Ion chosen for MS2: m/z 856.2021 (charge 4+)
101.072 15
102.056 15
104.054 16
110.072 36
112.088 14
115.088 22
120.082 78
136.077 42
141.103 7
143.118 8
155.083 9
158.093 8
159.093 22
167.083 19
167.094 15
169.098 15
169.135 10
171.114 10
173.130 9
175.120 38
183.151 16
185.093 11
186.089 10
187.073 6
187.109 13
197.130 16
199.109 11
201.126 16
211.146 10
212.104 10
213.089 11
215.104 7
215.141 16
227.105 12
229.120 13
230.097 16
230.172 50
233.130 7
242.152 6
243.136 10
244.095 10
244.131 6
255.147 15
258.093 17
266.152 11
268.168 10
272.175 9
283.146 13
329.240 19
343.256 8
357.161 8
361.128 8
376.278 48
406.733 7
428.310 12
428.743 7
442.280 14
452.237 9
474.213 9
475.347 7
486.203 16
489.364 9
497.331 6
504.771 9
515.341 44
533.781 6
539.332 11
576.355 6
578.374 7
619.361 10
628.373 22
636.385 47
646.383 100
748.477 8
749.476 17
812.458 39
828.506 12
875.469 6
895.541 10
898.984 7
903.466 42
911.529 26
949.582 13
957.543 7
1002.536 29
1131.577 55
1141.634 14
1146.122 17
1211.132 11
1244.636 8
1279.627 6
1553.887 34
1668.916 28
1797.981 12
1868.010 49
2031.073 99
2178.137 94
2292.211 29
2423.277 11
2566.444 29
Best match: (+229.16)-VVSMPC(+57.02)VELFYAQDVAYRDTVLPPGLPR (99%)
Backbone bonds with an ion: 20 of 27
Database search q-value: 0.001
Protein: Transketolase, chromosomal (cbbTC, P21725)
Organism: Cupriavidus necator
Residues whose order the peaks leave open: P5-C6, V15-D19, T20-V21, G25-L26
Peak identities:
175.120,y1+
272.175,y2+
442.280,y4+
539.332,y5+
636.385,y6+
749.476,y7+
949.582,y9+
1553.887,y14+
1668.916,y15+
898.984,y16++
1868.010,y17+
2031.073,y18+
2178.137,y19+
1146.122,y20++
329.240,b1+
428.310,b2+
515.341,b3+
646.383,b4+
903.466,b6+
1002.536,b7+
1131.577,b8+
158.093,y1-NH3+
255.147,y2-NH3+
619.361,y6-NH3+
497.331,b3-H2O+
628.373,b4-H2O+
875.469,a6+
143.118,internal-VA-CO
155.083,internal-PG
169.098,internal-VS-H2O
171.114,internal-VA
173.130,internal-TV-CO
183.151,internal-LP-CO
187.109,internal-VS
201.126,internal-TV
211.146,internal-LP
215.104,internal-DV
215.141,internal-EL-CO
229.120,internal-VE
230.097,internal-PC(+57.02)-CO
243.136,internal-EL
244.095,internal-QD
258.093,internal-PC(+57.02)
268.168,internal-PGL
357.161,internal-PC(+57.02)V
486.203,internal-PC(+57.02)VE
101.072,immonium Q
102.056,immonium E
104.054,immonium M
112.088,immonium R-NH3
120.082,immonium F
136.077,immonium Y
230.172,whole tag

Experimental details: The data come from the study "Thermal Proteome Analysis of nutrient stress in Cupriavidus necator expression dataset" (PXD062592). The sample material stems from Cupriavidus necator H16. Cells lysed in urea or heated over a 30–100 °C gradient then lysed; tryptic digestion, TMT-10plex labelling for thermal profiling; nano-LC C18, 300 min gradient; Q Exactive positive mode, top-12 DDA HCD; MaxQuant search. Enzyme used for proteolysis: trypsin. Mass spectrometer: Q Exactive. Note that fragments of known charge are reported as if singly charged.